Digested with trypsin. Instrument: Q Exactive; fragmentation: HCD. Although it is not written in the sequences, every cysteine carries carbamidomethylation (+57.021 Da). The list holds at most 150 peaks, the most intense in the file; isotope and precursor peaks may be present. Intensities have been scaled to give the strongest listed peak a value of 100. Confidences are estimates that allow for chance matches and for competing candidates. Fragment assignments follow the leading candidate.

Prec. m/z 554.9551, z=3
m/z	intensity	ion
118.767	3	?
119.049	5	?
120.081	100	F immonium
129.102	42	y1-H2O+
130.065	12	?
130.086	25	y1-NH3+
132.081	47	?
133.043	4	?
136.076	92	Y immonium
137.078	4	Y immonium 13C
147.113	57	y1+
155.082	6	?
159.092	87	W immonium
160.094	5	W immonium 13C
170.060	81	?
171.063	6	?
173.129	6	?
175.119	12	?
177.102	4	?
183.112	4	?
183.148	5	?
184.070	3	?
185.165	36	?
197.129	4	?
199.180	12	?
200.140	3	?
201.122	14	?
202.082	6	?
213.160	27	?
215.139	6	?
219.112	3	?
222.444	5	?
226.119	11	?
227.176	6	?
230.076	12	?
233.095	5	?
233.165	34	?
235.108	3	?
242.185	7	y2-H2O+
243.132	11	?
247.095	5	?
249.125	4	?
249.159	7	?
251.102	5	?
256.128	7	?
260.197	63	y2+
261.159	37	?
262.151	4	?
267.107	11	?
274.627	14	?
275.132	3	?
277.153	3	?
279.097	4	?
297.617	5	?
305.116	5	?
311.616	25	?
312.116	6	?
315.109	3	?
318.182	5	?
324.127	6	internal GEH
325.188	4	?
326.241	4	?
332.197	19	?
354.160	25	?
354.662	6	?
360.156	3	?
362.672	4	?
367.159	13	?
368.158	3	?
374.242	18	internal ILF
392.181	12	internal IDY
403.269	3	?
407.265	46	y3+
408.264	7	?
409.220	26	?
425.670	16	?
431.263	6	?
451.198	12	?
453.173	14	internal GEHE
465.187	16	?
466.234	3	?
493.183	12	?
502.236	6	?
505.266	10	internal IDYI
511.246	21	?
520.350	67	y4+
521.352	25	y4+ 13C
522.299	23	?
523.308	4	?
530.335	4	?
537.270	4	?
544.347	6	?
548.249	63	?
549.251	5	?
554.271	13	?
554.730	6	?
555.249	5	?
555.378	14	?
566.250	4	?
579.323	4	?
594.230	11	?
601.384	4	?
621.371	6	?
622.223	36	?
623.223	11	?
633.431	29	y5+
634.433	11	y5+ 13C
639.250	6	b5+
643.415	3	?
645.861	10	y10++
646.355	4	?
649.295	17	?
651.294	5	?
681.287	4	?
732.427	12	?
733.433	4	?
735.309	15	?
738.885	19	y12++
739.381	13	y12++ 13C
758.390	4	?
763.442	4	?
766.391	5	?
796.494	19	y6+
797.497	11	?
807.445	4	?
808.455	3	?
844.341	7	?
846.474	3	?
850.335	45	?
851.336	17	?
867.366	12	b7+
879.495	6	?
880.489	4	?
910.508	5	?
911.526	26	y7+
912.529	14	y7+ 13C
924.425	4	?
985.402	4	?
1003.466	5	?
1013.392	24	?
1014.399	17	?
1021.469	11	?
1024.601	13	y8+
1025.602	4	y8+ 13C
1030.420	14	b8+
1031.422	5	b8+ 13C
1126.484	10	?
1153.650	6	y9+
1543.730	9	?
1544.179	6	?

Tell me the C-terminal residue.
K, that is, lysine.

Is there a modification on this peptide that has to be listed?
Modifications to report: none.

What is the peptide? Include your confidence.
WGEHEIDYILFLK, probability 99%
Probably co-isolated: VILFAVPGAFTPGCSK (3+), giving 213.16: b2+, 326.24: b3+, 451.20: y4+, 544.35: b5+, 548.25: y5+, 643.42: b6+, 649.30: y6+, 797.50: b8+, 924.43: y9+